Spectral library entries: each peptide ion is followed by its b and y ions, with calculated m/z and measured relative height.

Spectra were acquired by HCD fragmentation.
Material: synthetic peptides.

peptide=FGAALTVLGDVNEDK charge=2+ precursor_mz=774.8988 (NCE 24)
147.113 6 y1
205.097 10 b2
262.140 6 y2
276.134 26 b3
347.171 28 b4
391.182 3 y3
460.255 30 b5
505.225 10 y4
561.303 9 b6
660.372 18 b7
672.854 1 y13²⁺
719.321 14 y6
773.456 10 b8
776.342 91 y7
830.477 2 b9
889.426 86 y8
945.504 2 b10
988.495 50 y9
1044.572 2 b11
1089.542 100 y10
1202.626 33 y11
1273.663 12 y12
1287.658 3 b13
1344.701 1 y13
1401.722 2 y14
1402.685 1 b14

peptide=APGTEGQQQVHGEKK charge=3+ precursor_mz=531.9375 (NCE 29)
147.113 11 y1
169.097 15 b2
226.119 3 b3
275.208 15 y2
299.669 4 y5²⁺
327.166 3 b4
461.272 10 y4
569.802 21 y10²⁺
598.331 16 y5
634.323 20 y11²⁺
641.289 4 b7
660.302 4 b13²⁺
684.847 17 y12²⁺
713.358 100 y13²⁺
724.350 4 b14²⁺
761.884 21 y14²⁺
953.516 4 y8

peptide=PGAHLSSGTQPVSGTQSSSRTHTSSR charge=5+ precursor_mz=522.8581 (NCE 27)
155.081 5 b2
175.119 3 y1
226.119 6 b3
282.150 2 b6²⁺
282.151 2 y7³⁺
354.177 44 b8²⁺
363.178 5 b4
404.701 8 b9²⁺
445.552 6 y12³⁺
466.239 3 y8²⁺
468.730 67 b10²⁺
476.262 3 b5
493.570 19 y14³⁺
509.755 11 y9²⁺
553.271 38 y10²⁺
558.943 69 y16³⁺
617.300 13 y11²⁺
635.312 4 y18³⁺
667.824 4 y12²⁺
696.335 21 y13²⁺
707.347 4 b8
739.851 100 y14²⁺
789.385 5 y15²⁺
808.395 6 b9
837.911 6 y16²⁺
838.408 5 y25³⁺
936.453 6 b10

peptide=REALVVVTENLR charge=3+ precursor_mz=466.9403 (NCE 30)
175.119 9 y1
285.174 1 b5²⁺
288.203 4 y2
316.672 5 y5²⁺
334.708 3 b6²⁺
357.188 6 b3
366.206 1 y6²⁺
384.242 1 b7²⁺
402.246 18 y3
434.766 1 b8²⁺
470.272 45 b4
531.289 31 y4
569.341 100 b5
632.336 100 y5
668.409 75 b6
731.405 54 y6
767.477 9 b7
830.473 14 y7

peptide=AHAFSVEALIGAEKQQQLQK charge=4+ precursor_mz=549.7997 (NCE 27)
147.113 5 y1
209.103 2 b2
275.171 2 y2
280.140 1 b3
371.680 6 b7²⁺
388.255 2 y3
407.198 11 b8²⁺
424.242 7 y11³⁺
427.209 2 b4
450.767 2 y7²⁺
463.740 5 b9²⁺
514.241 6 b5
515.288 4 y8²⁺
520.282 1 b10²⁺
550.807 27 y9²⁺
579.317 100 y10²⁺
613.309 10 b6
635.859 56 y11²⁺
692.401 13 y12²⁺
727.920 15 y13²⁺
742.352 16 b7
772.431 3 y6
792.441 6 y14²⁺
813.389 32 b8
900.526 2 y7
926.473 19 b9

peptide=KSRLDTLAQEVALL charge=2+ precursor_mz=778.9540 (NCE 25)
245.186 9 y2
316.223 3 y3
507.291 3 b9²⁺
571.812 26 b10²⁺
600.346 7 b5
621.346 37 b11²⁺
656.865 100 b12²⁺
713.407 81 b13²⁺
885.515 6 b8
1013.574 4 b9
1142.616 3 b10
1312.722 5 b12

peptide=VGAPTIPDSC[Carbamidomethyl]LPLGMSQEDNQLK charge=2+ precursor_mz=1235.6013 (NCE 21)
260.197 2 y2
388.255 1 y3
426.235 6 b5
502.298 7 y4
539.319 100 b6
617.325 4 y5
636.372 1 b7
746.368 3 y6
751.398 7 b8
838.430 3 b9
874.427 2 y7
961.458 11 y8
966.445 29 y17²⁺
998.461 4 b10
1022.988 6 y18²⁺
1092.499 2 y9
1111.545 27 b11
1122.038 79 y20²⁺
1149.521 11 y10
1157.556 17 y21²⁺
1186.067 4 y22²⁺
1208.598 1 b12
1262.604 1 y11
1321.682 7 b13
1359.657 37 y12
1378.703 1 b14
1472.741 5 y13
1509.744 5 b15
1596.776 2 b16
1632.772 2 y14
1719.804 6 y15
1834.831 1 y16
1931.884 72 y17

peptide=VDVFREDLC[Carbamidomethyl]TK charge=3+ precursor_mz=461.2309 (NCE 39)
147.113 97 y1
215.103 75 b2
248.160 100 y2
408.191 46 y3
521.275 28 y4
534.761 27 y8²⁺
584.295 38 y9²⁺
636.302 10 y5
641.808 34 y10²⁺
765.345 8 y6
921.446 9 y7

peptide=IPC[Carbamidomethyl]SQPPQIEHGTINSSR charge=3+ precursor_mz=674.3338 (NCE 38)
175.119 25 y1
211.144 25 b2
371.175 3 b3
436.223 13 y8²⁺
463.226 12 y4
576.310 4 y5
586.265 5 b5
621.315 4 y11²⁺
669.842 40 y12²⁺
677.358 11 y6
718.368 100 y13²⁺
734.379 51 y7
871.438 42 y8
1000.481 29 y9
1113.565 12 y10
1241.623 4 y11
1338.676 12 y12
1435.729 12 y13